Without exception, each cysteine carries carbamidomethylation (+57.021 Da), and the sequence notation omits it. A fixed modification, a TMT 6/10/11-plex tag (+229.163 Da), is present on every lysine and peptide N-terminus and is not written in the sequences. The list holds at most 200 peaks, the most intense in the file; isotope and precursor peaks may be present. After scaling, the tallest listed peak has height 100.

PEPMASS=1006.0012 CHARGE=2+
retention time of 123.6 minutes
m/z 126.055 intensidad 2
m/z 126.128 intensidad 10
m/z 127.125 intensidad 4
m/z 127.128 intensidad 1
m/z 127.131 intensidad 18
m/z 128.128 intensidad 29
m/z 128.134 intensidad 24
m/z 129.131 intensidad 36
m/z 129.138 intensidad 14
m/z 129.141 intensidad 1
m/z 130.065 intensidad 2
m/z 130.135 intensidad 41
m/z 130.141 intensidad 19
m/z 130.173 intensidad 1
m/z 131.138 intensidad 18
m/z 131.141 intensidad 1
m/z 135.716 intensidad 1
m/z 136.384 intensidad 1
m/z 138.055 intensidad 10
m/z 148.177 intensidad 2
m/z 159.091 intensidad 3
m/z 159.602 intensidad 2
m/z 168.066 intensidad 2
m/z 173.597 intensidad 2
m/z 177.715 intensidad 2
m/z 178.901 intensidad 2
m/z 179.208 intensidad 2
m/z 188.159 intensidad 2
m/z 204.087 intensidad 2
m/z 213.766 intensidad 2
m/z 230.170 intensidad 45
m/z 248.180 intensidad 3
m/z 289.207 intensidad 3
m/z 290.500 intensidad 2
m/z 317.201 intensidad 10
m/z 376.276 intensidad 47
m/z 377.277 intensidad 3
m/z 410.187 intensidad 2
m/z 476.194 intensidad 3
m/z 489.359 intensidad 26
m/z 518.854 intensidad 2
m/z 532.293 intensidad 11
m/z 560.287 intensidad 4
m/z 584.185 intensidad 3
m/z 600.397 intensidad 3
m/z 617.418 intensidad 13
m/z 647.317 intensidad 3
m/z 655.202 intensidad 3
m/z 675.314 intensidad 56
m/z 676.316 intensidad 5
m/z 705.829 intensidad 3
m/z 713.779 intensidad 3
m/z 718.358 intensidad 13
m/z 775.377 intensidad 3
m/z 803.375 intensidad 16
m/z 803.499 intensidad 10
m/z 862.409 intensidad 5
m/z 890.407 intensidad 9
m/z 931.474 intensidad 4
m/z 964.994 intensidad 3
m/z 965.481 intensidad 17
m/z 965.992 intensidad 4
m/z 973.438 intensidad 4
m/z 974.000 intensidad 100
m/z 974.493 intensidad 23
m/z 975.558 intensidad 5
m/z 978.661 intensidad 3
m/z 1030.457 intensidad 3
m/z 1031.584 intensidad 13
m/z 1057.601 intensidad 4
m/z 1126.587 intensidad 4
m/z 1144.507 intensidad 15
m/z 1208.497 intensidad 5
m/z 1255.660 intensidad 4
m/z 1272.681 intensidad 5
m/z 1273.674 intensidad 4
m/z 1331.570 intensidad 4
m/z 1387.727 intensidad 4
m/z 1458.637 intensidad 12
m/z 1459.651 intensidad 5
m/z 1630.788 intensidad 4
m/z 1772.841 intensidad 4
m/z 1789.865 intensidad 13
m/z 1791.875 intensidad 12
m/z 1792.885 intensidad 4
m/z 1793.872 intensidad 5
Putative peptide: SNEDQSM[Oxidation]GNWQIK (high)
Molecular formula: C79[13C]8H137N21[15N]2O29S | Calculated monoisotopic mass: 2009.9882 Da | Explained intensity: 76% | Bond coverage: 9 of 12 | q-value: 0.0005 | Protein: Prelamin-A/C (LMNA, P02545) | Species: Homo sapiens | Neutral mass: 2009.988 Da
Fragment annotation: reporter ion 126.128, reporter ion 127.125, reporter ion 127.128, reporter ion 127.131, reporter ion 128.128, reporter ion 128.134, reporter ion 129.131, reporter ion 129.138, reporter ion 129.141, reporter ion 130.135, reporter ion 130.141, reporter ion 131.138, reporter ion 131.141, Imm-W 159.091, whole tag 230.170, a1 289.207, b1 317.201, y1 376.276, y1 iso1 377.277, y2 489.359, a3 532.293, b3 560.287, y3-NH3 600.397, y3 617.418, a4 647.317, b4 675.314, b4 iso1 676.316, a5 775.377, b5 803.375, y4 803.499, a6 862.409, b6 890.407, b7-CH4SO 973.438, precursor-CH4SO²⁺ 974.000, b8-CH4SO 1030.457, y7-CH4SO 1057.601, b9-CH4SO 1144.507, b9 1208.497, y9-CH4SO 1272.681, y9-CH4SO iso1 1273.674, b11-CH4SO 1458.637, b11-CH4SO iso1 1459.651

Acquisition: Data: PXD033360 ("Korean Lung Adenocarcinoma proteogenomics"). In terms of species, the sample is from Homo sapiens. Sample details: material: lung tissue; clinical group: never-smoker lung adenocarcinoma without EGFR or ALK alteration; extract: tryptic peptides, high-pH reversed-phase fraction, global proteome; fraction: 8. Digestion enzyme: trypsin. The instrument in this experiment was Q Exactive; ions were fragmented by HCD.